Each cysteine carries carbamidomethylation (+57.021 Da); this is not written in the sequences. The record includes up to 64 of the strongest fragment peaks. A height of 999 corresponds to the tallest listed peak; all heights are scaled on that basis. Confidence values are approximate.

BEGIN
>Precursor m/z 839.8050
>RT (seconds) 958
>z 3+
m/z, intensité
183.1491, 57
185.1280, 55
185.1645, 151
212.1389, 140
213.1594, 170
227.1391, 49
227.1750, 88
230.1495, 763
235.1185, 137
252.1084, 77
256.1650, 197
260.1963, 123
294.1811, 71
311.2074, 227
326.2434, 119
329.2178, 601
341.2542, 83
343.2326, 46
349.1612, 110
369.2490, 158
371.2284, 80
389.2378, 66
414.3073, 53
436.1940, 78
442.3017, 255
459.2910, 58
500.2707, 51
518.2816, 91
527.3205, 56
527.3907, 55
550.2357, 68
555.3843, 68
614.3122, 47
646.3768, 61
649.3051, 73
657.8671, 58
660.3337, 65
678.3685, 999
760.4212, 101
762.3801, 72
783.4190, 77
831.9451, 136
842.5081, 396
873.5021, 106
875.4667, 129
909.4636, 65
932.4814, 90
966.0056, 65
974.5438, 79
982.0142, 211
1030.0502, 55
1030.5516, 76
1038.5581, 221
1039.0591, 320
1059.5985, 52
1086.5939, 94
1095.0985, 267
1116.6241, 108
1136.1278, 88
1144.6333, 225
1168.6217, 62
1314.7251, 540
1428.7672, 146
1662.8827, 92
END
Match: TKVIIVNSPHNPTGSVLNKEELK - confident, 99%
Modifications: none
Molecular formula: C111H189N31O35
Precursor error: -1.2 ppm
Explained intensity: 71%
Cleavages seen: 18 of 22
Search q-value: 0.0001
Source protein: Aminotransferase (COPRO5265_1194, B5Y9Q5)
Location: 165-187
Peaks accounted for: internal VI-28 = 185.1645 | b2-18 = 212.1389 | internal VI = 213.1594 | internal II = 227.1750 | b2 = 230.1495 | internal PH = 235.1185 | internal HN = 252.1084 | y2 = 260.1963 | b3-18 = 311.2074 | internal VII = 326.2434 | b3 = 329.2178 | internal KVI = 341.2542 | internal PHN = 349.1612 | y3-18 = 371.2284 | y3 = 389.2378 | a4 = 414.3073 | internal NSPH = 436.1940 | b4 = 442.3017 | y4-18 = 500.2707 | y4 = 518.2816 | a5 = 527.3907 | b5 = 555.3843 | y5 = 646.3768 | y12^2 = 657.8671 | y6 = 760.4212 | y14^2 = 783.4190 | y15^2 = 831.9451 | y7 = 873.5021 | y16^2 = 875.4667 | y17^2 = 932.4814 | y18^2 = 982.0142 | y19-17^2 = 1030.0502 | y19-17^2 isotope = 1030.5516 | y19^2 = 1038.5581 | y19^2 isotope = 1039.0591 | y9 = 1059.5985 | y20-17^2 = 1086.5939 | y20^2 = 1095.0985 | y10 = 1116.6241 | y21-17^2 = 1136.1278 | y21^2 = 1144.6333 | y12 = 1314.7251 | y13 = 1428.7672 | y15 = 1662.8827

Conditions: Sample details: organism: SEM1b microbial consortium (Ruminiclostridium thermocellum, Coprothermobacter proteolyticus, Methanothermobacter thermautotrophicus and others); material: cells from culture; medium: spruce cellulose medium; time: 13 h. Cleaved with trypsin. The mass spectrometer used was Q Exactive, with HCD as the fragmentation method.